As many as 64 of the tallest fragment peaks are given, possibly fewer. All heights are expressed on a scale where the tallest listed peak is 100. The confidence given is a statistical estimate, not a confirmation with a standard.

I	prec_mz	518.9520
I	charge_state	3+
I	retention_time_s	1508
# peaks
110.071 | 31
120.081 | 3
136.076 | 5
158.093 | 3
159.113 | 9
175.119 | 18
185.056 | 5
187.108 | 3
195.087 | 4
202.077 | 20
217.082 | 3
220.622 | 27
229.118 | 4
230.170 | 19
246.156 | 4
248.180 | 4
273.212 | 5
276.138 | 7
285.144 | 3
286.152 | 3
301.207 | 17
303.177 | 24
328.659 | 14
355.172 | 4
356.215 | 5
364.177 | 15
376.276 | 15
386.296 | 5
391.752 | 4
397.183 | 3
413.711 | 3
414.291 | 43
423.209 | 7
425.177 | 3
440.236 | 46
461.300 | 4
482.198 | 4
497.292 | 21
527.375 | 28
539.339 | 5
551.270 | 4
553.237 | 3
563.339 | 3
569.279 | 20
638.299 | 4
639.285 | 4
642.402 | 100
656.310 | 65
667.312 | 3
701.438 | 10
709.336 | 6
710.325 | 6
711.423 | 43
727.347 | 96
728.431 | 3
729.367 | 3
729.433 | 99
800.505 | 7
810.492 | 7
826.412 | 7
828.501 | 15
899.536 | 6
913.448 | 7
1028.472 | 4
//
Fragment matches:
y(1) +R	175.119
y(2) +A	246.156
y(3) +G	303.177
y(4) +H	440.236
y(4)^2	220.622
y(5) +E	569.279
y(5)^2	285.144
y(6) +S	656.310
y(6)^2	328.659
y(7) +A	727.347
y(7)^2	364.177
y(8) +V	826.412
y(8)^2	413.711
y(9) +S	913.448
y(10) +D	1028.472
b(1) +(+229.16)-A	301.207
b(2) +I	414.291
b(3) +L	527.375
b(4) +D	642.402
b(5) +S	729.433
b(6) +V	828.501
b(7) +A	899.536
y(1)-NH3	158.093
y(3)-NH3	286.152
y(4)-NH3	423.209
y(5)-H2O	551.270
y(5)-H2O^2	276.138
y(6)-H2O	638.299
y(6)-NH3	639.285
y(7)-H2O	709.336
y(7)-NH3	710.325
y(7)-H2O^2	355.172
b(5)-H2O	711.423
b(6)-H2O	810.492
a(1)	273.212
a(2)	386.296
a(5)	701.438
a(6)	800.505
internal SV-CO	159.113
internal SV	187.108
internal HG	195.087
internal SE	217.082
internal LD	229.118
internal ASEH	425.177
imm. H	110.071
intact tag	230.170
Sequences that fit:
  (+229.16)-AILDSVASEHGAR (99%)
Modifications: a TMT 6/10/11-plex tag on the N-terminus; Monoisotopic mass: 1553.8365 Da; Precursor mass error: -1.5 ppm; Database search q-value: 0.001; Measured neutral mass: 1553.834 Da

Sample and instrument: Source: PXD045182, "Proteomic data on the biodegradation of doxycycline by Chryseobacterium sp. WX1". The sample material stems from Chryseobacterium sp. P567. Sample details: strain: WX1; material: cells; time: 24 h; medium: doxycycline degradation medium. Protein digestion was performed with trypsin. Which instrument and fragmentation? Orbitrap Exploris 480 and HCD.